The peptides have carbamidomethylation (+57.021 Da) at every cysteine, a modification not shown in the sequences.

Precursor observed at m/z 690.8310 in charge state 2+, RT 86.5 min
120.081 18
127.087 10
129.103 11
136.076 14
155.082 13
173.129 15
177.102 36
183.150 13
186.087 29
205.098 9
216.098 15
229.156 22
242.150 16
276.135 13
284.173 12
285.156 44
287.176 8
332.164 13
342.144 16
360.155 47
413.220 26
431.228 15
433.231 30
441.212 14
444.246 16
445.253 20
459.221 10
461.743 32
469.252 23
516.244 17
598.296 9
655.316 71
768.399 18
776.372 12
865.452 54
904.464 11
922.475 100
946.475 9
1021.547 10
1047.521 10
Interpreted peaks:
946.48	y8
1047.52	y9
205.10	b2
129.10	y1-H2O
177.10	a2
120.08	F immonium
Best candidate: GFETEDIEEIAK (0.65)

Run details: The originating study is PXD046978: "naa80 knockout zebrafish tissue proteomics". Organism: Danio rerio. Sample conditions: material: gut; genotype: wild type. Digestion: trypsin. Fragment spectra were generated by HCD and measured on Orbitrap Exploris 480.